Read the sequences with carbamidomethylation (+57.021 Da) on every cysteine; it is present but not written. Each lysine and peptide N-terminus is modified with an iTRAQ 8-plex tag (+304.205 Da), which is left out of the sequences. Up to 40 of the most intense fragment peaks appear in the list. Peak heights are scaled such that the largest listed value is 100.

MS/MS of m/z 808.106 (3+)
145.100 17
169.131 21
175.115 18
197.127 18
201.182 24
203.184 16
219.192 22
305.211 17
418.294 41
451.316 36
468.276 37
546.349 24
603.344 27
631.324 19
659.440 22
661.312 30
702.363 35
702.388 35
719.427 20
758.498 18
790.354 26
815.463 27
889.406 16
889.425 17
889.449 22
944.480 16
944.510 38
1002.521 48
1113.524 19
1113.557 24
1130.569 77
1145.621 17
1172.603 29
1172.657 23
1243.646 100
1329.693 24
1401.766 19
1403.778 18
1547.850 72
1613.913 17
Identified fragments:
| m/z | ion |
|---|---|
| 944.510 | b5+ |
| 468.276 | b1+ |
| 451.316 | y1+ |
| 702.388 | b3+ |
| 1172.603 | b7+ |
| 603.344 | a2+ |
| 815.463 | b4+ |
| 305.211 | intact tag |
Peptide candidates:
1) YYAIEIDPVLTMEEK	probable, 90%
Modified residues: only the fixed ones; Molecular formula: C97[13C]14H176N22[15N]2O33S; Monoisotopic mass: 2421.2963 Da; Explained intensity: 21%; Cleavages seen: 6 of 14; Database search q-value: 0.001; Organism: Felis catus

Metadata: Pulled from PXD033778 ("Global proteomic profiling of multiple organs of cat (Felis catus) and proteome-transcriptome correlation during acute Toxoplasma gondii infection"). Material from Felis catus was analysed. Conditions of this sample: time: 7 days post-infection. The digest was prepared with trypsin. The measurements were made on TripleTOF 5600.